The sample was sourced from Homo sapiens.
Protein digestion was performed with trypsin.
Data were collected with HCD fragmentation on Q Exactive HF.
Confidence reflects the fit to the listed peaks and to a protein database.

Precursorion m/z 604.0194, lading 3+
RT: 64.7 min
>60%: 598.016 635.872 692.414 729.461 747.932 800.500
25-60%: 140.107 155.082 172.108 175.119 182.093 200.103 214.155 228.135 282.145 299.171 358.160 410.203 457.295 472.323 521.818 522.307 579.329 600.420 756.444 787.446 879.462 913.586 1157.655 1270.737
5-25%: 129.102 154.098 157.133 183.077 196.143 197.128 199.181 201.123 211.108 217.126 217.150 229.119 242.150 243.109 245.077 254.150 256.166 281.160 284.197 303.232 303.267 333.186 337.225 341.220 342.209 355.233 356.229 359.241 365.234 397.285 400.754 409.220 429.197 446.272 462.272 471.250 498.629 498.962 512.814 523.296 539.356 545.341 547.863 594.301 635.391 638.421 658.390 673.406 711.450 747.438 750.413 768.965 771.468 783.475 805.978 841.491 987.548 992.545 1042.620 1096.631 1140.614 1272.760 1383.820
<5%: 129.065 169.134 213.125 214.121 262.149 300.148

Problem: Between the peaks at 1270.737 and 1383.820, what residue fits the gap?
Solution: Gap of 113.083 observed, consistent with residue mass 113.084 for leucine or isoleucine (L/I).

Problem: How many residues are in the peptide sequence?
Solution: Residue count: 15.

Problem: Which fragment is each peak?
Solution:
175.119	y1
359.241	y2
472.323	y3
600.420	y4
729.461	y5
365.234	y5^2+
800.500	y6
400.754	y6^2+
913.586	y7
457.295	y7^2+
1042.620	y8
521.818	y8^2+
1157.655	y9
579.329	y9^2+
1270.737	y10
635.872	y10^2+
1383.820	y11
692.414	y11^2+
756.444	y12^2+
805.978	y13^2+
841.491	y14^2+
200.103	b2
299.171	b3
711.450	y5-18
356.229	y5-18^2+
783.475	y6-17
512.814	y8-18^2+
747.438	y12-18^2+
747.932	y12-17^2+
182.093	b2-18
183.077	b2-17
281.160	b3-18
282.145	b3-17
409.220	b4-18
410.203	b4-17
522.307	b5-18
635.391	b6-18
750.413	b7-18
879.462	b8-18
992.545	b9-18
172.108	a2
598.016	p-18^3+
201.123	int LD-28
214.155	int QI-28
228.135	int VQ
229.119	int LD
242.150	int QI
245.077	int DE
341.220	int VQI
355.233	int QIL
358.160	int LDE
429.197	int DELA

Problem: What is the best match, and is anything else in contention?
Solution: QAVQILDELAEKLK[Propionyl]R 0.90